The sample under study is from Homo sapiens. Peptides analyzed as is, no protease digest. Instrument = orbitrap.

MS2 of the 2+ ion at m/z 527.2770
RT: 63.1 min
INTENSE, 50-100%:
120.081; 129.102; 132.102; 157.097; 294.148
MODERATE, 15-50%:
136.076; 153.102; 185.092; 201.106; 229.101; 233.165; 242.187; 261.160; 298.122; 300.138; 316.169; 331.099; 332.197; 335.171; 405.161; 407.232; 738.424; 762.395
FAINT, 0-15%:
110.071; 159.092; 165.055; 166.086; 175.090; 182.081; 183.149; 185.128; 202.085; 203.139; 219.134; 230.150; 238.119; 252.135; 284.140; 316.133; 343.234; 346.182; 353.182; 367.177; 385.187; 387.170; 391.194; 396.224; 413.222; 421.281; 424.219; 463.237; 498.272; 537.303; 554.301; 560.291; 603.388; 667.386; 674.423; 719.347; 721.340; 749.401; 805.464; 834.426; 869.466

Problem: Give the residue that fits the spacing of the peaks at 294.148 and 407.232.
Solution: The spacing of 113.084 matches leucine or isoleucine (L/I), whose residue mass is 113.084.

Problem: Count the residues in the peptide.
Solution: Residues: 9.

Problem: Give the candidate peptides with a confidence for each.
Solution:
  SPMALFLKM[Oxidation] (99%)

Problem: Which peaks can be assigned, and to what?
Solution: y2+ 294.15 | y3+ 407.23 | y4+ 554.30 | y5+ 667.39 | y6+ 738.42 | y7+ 869.47 | b2+ 185.09 | b3+ 316.13 | b4+ 387.17 | y2-CH4SO+ 230.15 | y3-CH4SO+ 343.23 | y5-CH4SO+ 603.39 | y6-CH4SO+ 674.42 | y7-CH4SO+ 805.46 | b3-H2O+ 298.12 | a2+ 157.10 | PMA internal 300.14 | MAL internal 316.17 | ALF internal 332.20 | PMAL internal 413.22 | MALF internal 463.24 | PMALF internal 560.29 | imm F 120.08

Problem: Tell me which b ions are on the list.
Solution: b2, b3 and b4.

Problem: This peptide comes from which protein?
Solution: Tyrosine-protein kinase JAK1 (JAK1, P23458), residues 1083 to 1091.